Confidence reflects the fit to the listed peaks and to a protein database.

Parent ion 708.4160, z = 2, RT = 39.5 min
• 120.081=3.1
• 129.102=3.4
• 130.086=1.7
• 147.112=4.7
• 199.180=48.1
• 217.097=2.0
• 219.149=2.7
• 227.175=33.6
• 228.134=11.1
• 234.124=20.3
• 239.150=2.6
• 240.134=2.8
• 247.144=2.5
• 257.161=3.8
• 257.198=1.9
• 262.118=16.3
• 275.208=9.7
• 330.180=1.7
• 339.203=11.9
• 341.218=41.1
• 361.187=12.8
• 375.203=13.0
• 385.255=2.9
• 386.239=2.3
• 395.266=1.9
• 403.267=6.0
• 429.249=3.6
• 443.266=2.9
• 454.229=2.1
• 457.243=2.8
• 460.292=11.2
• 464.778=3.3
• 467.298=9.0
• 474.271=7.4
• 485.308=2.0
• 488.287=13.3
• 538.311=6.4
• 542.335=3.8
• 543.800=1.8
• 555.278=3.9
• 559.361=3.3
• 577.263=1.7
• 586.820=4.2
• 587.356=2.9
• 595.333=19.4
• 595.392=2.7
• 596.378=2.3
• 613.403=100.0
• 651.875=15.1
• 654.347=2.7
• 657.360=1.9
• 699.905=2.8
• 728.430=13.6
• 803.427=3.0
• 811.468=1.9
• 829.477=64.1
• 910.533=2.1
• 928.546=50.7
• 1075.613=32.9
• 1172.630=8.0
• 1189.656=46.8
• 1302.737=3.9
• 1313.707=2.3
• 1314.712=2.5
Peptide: ILNFVTDPLQKK, 99%
Modifications: none; Formula: C66H110N16O18; Matched intensity: 94%; Backbone bonds with an ion: 10 of 11; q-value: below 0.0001; Neutral mass: 1414.817 Da
Peak labels: y(1) at 147.112, y(2) at 275.208, y(3) at 403.267, y(5) at 613.403, y(6) at 728.430, y(7) at 829.477, y(8) at 928.546, y(8)²⁺ at 464.778, y(9) at 1075.613, y(9)²⁺ at 538.311, y(10) at 1189.656, y(10)²⁺ at 595.333, y(11) at 1302.737, y(11)²⁺ at 651.875, b(2) at 227.175, b(3) at 341.218, b(4) at 488.287, b(5) at 587.356, b(7) at 803.427, y(1)-H2O at 129.102, y(1)-NH3 at 130.086, y(2)-H2O at 257.198, y(3)-H2O at 385.255, y(3)-NH3 at 386.239, y(5)-NH3 at 596.378, y(7)-H2O at 811.468, y(8)-H2O at 910.533, y(10)-NH3 at 1172.630, y(10)-NH3²⁺ at 586.820, a(2) at 199.180, a(4) at 460.292, a(5) at 559.361, p-NH3²⁺ at 699.905, internal-FV-CO at 219.149, internal-LN at 228.134, internal-NF-CO at 234.124, internal-FV at 247.144, internal-QK at 257.161, internal-NF at 262.118, internal-PLQ at 339.203, internal-NFV at 361.187, internal-LNF at 375.203, internal-DPLQ at 454.229, internal-PLQK at 467.298, internal-LNFV at 474.271, F immonium at 120.081

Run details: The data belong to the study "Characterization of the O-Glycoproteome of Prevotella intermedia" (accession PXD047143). Species of origin: Prevotella intermedia ATCC 25611 = DSM 20706. The sample: strain: ATCC 25611. Proteins were cut into peptides with trypsin. The spectra were recorded on Orbitrap Fusion Lumos.